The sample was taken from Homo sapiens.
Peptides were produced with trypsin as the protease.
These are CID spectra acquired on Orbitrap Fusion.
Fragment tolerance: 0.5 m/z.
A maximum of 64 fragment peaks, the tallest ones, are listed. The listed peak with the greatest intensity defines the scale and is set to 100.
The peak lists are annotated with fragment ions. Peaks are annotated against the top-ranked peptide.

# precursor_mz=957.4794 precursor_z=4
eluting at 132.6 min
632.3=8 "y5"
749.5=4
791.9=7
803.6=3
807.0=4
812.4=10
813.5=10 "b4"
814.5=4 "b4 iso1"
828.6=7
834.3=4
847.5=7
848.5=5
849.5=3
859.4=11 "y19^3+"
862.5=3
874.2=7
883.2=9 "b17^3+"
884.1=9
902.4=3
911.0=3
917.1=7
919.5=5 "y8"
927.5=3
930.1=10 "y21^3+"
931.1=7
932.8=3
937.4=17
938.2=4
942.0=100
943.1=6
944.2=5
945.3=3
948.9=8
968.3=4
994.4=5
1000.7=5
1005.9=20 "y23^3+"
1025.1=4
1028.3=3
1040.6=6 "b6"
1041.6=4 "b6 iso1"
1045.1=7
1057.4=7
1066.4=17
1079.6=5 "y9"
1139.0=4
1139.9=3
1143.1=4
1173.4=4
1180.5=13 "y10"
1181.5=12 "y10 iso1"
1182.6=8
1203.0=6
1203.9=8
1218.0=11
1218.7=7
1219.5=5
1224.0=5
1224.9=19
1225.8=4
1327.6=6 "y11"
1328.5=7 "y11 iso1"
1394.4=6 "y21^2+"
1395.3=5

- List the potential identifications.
  [+304.2071]-M[+15.9949]FVDLNPDSDK[+304.2071]IIYSHFTC[+57.0215]ATDTENIR [0.99]

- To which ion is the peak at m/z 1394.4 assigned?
  Peak m/z 1394.4 -> y21^2+: the last 21 residues (PDSDKIIYSHFTCATDTENIR), charge 2+.

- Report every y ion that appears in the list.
  y5, y8, y9, y10, y11, y19, y21 and y23.